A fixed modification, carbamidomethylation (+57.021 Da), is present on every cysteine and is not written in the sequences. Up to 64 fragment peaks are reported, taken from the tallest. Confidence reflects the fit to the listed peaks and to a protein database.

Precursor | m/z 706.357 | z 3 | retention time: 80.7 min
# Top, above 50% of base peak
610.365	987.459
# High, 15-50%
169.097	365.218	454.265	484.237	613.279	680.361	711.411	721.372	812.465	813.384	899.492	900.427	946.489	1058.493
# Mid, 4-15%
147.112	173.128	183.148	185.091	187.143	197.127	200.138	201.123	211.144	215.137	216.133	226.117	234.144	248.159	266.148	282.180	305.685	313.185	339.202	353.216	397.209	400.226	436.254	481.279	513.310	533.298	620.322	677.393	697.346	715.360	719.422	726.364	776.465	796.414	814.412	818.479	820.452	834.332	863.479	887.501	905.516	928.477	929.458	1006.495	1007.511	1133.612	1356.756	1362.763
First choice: ITSQTTTVNLASSSIESYSK
Confidence: 99%
Modified residues: none
Calculated monoisotopic mass: 2116.0536 Da
Matched intensity: 27%
Taxon: Mytilus edulis
Neutral mass: 2116.049 Da
Residues whose order the peaks leave open: I1-T2, S3-L10
Assigned peaks: y1 147.112 | a2 187.143 | b2-H2O 197.127 | b2 215.137 | y2-H2O 216.133 | y2 234.144 | y3 397.209 | y4 484.237 | y5 613.279 | b7-H2O 715.360 | y6 726.364 | y8 900.427 | b9-H2O 928.477 | b9-NH3 929.458 | y9 987.459 | y10 1058.493

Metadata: Source organism: Mytilus edulis. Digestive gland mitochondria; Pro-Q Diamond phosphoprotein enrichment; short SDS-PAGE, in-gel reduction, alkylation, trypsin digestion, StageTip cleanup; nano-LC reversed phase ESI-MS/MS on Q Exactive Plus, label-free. The sample: material: digestive gland mitochondria; extract: phosphoprotein enrichment; treatment: hypoxia-reoxygenation (10 min anoxia, 15 min reoxygenation). The proteins underwent trypsin digestion.